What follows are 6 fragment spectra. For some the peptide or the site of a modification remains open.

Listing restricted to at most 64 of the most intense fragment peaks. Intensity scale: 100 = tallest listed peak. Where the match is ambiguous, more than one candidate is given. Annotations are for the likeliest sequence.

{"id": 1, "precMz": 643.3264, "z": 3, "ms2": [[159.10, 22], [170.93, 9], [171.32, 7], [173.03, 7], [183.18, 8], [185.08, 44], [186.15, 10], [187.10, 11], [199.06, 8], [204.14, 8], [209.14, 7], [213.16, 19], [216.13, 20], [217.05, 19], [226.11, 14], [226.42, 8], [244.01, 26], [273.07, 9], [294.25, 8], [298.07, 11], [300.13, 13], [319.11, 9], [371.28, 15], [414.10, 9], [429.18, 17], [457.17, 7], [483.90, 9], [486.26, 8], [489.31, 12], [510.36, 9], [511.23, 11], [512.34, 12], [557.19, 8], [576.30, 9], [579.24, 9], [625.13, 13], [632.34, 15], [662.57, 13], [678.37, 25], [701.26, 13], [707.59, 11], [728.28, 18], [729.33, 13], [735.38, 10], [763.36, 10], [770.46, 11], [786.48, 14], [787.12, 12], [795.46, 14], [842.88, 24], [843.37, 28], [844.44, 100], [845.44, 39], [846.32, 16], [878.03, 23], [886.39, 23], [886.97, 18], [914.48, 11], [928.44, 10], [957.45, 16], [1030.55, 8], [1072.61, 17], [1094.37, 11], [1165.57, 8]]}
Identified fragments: a2 = 216.13; b2-H2O = 226.11; y3 = 371.28; b8++ = 486.26; y5 = 632.34; a6 = 735.38; b6 = 763.36; b13-H2O++ = 770.46; y13++ = 786.48; y14++ = 843.37; y7 = 844.44; y7 iso1 = 845.44; y15++ = 886.39; y8 = 957.45; y10 = 1165.57
First choice: [Carbamidomethyl]-VSLYQDAHIPDNFVPR, 70%; or another sequence or form, 30%

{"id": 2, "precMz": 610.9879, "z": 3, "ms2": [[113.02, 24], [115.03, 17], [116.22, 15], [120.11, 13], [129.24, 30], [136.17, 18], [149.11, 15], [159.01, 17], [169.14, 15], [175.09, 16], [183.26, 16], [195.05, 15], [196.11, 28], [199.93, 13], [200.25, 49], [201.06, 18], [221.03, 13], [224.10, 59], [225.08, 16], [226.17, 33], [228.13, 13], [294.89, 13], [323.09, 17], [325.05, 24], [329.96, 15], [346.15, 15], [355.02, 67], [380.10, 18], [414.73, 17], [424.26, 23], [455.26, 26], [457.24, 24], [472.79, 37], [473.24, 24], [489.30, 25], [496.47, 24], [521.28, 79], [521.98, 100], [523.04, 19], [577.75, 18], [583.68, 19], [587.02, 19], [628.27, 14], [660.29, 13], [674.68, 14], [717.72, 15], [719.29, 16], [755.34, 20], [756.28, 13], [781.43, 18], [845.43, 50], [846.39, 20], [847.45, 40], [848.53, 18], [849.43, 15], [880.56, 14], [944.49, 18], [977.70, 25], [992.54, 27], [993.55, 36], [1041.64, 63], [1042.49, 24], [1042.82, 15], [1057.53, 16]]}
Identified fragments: none
First choice: unassigned

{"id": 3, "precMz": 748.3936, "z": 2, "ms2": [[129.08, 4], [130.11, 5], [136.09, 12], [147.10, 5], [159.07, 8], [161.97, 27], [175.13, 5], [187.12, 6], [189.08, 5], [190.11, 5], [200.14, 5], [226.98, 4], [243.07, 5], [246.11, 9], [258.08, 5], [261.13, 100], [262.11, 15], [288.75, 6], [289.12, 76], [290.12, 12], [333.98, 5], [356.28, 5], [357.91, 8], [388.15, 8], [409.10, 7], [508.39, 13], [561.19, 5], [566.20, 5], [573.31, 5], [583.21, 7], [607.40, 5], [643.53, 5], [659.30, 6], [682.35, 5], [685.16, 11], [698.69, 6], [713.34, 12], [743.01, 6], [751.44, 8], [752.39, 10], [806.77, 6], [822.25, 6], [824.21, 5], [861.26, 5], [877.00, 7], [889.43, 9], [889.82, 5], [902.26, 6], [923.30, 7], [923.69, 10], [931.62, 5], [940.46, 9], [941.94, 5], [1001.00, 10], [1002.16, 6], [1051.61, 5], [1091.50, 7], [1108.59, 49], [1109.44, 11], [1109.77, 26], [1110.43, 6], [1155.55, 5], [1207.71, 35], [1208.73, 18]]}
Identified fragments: y1-H2O = 129.08; y1-NH3 = 130.11; immonium Y = 136.09; y1 = 147.10; y2 = 246.11; a2 = 261.13; b2 = 289.12; b3 = 388.15; y3 = 409.10; y4 = 508.39; b5 = 573.31; y5 = 607.40; y7 = 751.44; b9 = 889.43; y9 = 923.69; y10 = 1051.61; y11-NH3 = 1091.50; y11 = 1108.59; y11 iso1 = 1109.44; y12 = 1207.71; y12 iso1 = 1208.73
First choice: [Delta:H(2)C(2)]-VYVGQGDSGVVYVK, 75%; or another sequence or form, 25%

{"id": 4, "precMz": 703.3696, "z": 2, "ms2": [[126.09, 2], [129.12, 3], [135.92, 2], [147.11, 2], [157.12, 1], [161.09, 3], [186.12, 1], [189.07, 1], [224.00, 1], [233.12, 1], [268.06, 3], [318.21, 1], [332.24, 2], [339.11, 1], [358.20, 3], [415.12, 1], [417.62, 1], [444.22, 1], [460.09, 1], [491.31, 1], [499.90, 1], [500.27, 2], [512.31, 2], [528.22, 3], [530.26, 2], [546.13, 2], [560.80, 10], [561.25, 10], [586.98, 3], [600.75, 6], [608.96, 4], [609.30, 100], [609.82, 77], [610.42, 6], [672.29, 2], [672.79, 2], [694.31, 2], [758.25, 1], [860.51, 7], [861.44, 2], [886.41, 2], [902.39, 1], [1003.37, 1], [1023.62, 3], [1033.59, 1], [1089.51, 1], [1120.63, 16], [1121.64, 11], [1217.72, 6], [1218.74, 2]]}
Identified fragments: y1-H2O = 129.12; y1 = 147.11; a2 = 161.09; b3-H2O = 268.06; y2 = 332.24; y8++ = 512.31; b5-H2O = 528.22; b5 = 546.13; y9++ = 560.80; y4 = 561.25; y10++ = 609.30; y7 = 860.51; y7 iso1 = 861.44; y8 = 1023.62; y9 = 1120.63; y9 iso1 = 1121.64; y10 = 1217.72; y10 iso1 = 1218.74
First choice: TSPPYGLETQK[Carbamidomethyl]K, 75%; or another sequence or form, 25%

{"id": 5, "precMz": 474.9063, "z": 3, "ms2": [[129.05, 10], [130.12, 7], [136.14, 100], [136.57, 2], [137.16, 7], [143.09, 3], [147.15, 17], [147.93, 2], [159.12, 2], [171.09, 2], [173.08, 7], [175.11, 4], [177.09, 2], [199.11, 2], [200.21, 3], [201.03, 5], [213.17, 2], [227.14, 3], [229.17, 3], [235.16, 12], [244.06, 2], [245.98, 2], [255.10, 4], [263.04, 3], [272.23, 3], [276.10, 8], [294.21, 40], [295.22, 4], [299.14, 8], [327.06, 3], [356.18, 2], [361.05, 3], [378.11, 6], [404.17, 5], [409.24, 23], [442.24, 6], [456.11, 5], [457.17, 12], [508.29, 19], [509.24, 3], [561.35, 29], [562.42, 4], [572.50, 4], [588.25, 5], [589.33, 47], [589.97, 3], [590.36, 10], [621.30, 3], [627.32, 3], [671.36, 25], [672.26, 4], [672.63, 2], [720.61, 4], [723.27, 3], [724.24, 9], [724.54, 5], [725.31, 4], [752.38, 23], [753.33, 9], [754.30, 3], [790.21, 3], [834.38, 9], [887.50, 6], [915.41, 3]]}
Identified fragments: y1-H2O = 129.05; immonium Y = 136.14; y1 = 147.15; b2 = 272.23; y2-H2O = 276.10; y2 = 294.21; y3 = 409.24; y4 = 508.29; y4 iso1 = 509.24; a5 = 561.35; b5 = 589.33; y5 = 671.36; y5 iso1 = 672.26; b6 = 752.38; b6 iso1 = 753.33; y6 = 834.38; b7 = 915.41
First choice: N[Deamidated]RFGLYYVDFK, 99%
Formula: C69H95N15O18

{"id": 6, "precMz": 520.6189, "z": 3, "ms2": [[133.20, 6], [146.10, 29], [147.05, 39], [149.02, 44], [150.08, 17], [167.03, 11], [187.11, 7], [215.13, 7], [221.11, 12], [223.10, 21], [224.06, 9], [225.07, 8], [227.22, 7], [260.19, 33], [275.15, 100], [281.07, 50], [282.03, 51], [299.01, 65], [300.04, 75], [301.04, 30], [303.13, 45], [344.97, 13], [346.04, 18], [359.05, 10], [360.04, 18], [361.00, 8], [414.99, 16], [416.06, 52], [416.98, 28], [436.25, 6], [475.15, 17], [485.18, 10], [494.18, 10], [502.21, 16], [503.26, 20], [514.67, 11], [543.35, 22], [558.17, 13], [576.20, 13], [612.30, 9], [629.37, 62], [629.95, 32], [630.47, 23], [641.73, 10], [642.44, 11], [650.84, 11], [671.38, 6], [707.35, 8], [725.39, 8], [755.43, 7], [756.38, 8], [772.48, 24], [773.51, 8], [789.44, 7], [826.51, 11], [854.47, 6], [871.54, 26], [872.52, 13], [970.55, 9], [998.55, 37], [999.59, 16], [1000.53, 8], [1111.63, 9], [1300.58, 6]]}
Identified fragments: a1 = 146.10; y1 = 147.05; y2 = 260.19; a2 = 275.15; b2 = 303.13; b3 = 360.04; y7++ = 436.25; b4 = 475.15; y4 = 502.21; p-H2O+++ = 514.67; y9++ = 543.35; b5-H2O = 558.17; b5 = 576.20; y11++ = 629.37; b11++ = 650.84; b6-H2O = 671.38; b12++ = 707.35; y6-NH3 = 755.43; y6 = 772.48; y6 iso1 = 773.51; y7-NH3 = 854.47; y7 = 871.54; y7 iso1 = 872.52; b11 = 1300.58
First choice: [Delta:H(2)C(2)]-FEGDTLVNRIELK, 90%
Protein match: Green fluorescent protein (GFP, P42212)
Residues: 114-126
Taxon: Aequorea victoria

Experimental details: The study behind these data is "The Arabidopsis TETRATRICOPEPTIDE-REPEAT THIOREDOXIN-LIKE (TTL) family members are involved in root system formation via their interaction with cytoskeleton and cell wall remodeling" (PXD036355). The origin of the sample is Arabidopsis thaliana. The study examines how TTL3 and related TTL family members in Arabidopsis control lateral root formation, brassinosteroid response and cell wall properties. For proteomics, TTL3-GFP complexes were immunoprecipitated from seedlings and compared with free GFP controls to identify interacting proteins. Peptides were produced with trypsin as the protease. The instrument in this experiment was Orbitrap Fusion. Fragment masses are of low resolution, good to about 0.5 m/z.